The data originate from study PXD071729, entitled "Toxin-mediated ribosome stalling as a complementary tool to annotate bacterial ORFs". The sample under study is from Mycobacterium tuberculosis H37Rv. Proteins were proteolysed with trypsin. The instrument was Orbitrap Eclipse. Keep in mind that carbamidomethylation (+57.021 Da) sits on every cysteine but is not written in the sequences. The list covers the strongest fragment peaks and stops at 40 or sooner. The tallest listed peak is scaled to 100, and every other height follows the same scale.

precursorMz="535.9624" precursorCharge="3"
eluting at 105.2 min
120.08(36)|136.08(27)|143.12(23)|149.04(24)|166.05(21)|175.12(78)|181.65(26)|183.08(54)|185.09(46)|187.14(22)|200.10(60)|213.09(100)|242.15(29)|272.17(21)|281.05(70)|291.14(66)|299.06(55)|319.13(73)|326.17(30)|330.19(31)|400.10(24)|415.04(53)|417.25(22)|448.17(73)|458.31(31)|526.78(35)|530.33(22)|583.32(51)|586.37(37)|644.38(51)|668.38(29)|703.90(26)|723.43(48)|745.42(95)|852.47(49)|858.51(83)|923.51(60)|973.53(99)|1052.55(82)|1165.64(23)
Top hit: AQAGLLEAEHQAIVR [0.99]
Mods: none; Monoisotopic mass: 1604.8635 Da; Mass error: +1.2 ppm; Explained intensity: 37%; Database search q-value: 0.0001; Source protein: ESAT-6-like protein EsxO (esxO, P9WNI7); Protein positions: 19-33; Measured neutral mass: 1604.865 Da
Assignments: 175.12 y1, 458.31 y4, 586.37 y5, 723.43 y6, 852.47 y7, 923.51 y8, 1052.55 y9, 526.78 y9^2, 1165.64 y10, 583.32 y10^2, 668.38 y12^2, 703.90 y13^2, 200.10 b2, 183.08 b2-NH3, 242.15 int. AGL